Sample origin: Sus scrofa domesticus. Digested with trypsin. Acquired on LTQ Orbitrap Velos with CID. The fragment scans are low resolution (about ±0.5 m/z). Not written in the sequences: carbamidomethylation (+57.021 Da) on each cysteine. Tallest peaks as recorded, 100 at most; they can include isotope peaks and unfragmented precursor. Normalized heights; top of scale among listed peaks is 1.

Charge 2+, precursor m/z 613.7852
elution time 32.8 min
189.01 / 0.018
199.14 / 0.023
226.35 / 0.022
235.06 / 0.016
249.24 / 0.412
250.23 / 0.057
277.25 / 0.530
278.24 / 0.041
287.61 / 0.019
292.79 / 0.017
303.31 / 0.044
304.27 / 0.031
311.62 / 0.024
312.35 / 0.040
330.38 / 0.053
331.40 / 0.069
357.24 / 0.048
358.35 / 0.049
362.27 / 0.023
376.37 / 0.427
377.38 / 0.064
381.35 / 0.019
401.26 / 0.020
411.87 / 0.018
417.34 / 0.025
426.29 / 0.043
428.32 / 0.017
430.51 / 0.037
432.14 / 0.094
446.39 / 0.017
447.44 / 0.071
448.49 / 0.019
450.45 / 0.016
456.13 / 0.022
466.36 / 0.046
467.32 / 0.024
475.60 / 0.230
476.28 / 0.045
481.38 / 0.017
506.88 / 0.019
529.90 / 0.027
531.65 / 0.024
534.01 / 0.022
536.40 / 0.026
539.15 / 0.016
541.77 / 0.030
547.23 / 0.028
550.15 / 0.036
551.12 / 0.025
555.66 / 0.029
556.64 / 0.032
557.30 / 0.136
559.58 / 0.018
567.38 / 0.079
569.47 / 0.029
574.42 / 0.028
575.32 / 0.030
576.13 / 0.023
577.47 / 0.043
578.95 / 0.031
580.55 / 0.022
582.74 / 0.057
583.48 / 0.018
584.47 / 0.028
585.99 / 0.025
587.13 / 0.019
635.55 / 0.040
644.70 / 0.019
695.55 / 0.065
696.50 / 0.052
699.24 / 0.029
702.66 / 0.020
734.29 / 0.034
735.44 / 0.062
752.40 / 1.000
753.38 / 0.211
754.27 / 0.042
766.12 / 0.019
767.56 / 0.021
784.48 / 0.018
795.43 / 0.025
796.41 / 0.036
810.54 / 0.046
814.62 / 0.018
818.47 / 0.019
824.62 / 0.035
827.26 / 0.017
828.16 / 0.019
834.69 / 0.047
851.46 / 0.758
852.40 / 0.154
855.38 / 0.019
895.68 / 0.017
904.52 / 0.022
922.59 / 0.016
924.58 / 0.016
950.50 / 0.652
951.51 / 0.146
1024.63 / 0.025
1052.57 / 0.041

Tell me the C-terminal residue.
Arginine, R.

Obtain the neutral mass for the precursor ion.
1225.556 Da, i.e. (m/z − 1.00728) × 2.

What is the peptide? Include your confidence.
- LYVVCCQER - 99%

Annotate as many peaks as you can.
mz,ion
249.24,a2
277.25,b2
304.27,y2
358.35,b3-H2O
376.37,b3
377.38,b3 M+1
432.14,y3
447.44,a4
475.60,y7++ or b4
557.30,y8++
574.42,y4-H2O
575.32,y4-NH3
635.55,b5
734.29,y5-H2O
735.44,y5-NH3
752.40,y5
753.38,y5 M+1
795.43,b6
851.46,y6
852.40,y6 M+1
950.50,y7
951.51,y7 M+1
1052.57,b8

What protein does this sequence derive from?
Lymphocyte antigen 6 family member K (LY6K, A0A4X1UTL0), residues 100 to 108.

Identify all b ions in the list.
b2, b3, b5, b6 and b8.

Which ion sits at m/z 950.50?
At m/z 950.50 the ion is y7, which denotes the last 7 residues (VVCCQER), charge 1+.

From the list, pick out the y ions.
y2, y3, y5, y6, y7 and y8.